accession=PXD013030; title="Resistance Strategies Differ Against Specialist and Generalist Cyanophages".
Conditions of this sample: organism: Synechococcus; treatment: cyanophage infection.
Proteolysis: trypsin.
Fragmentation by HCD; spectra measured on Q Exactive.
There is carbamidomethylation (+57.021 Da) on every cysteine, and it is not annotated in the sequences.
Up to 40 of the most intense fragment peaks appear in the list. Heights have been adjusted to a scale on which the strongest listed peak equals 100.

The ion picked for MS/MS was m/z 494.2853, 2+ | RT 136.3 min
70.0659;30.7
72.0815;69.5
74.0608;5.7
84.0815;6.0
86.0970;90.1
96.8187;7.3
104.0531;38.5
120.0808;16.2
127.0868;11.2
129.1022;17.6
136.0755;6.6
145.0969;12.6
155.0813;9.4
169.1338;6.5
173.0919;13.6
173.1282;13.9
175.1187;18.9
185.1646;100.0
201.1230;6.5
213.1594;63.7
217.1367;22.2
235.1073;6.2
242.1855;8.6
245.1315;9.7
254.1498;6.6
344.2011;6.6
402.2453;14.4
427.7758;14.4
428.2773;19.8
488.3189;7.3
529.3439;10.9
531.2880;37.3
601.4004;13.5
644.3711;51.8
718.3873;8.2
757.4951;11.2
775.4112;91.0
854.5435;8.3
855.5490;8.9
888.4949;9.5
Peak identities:
175.12  y1
402.25  y3
531.29  y4
644.37  y5
775.41  y6
888.49  y7
213.16  b2
344.20  b3
185.16  a2
217.14  int LM-CO
245.13  int LM
72.08  imm V
86.10  imm L/I
104.05  imm M
ID: VLMLELNR (98%)
Modifications: none
Formula: C43H78N12O12S
Theoretical neutral mass: 986.5583 Da
Error: -2.3 ppm
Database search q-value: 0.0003
Measured neutral mass: 986.556 Da
Stretches of unproven order: L6-N7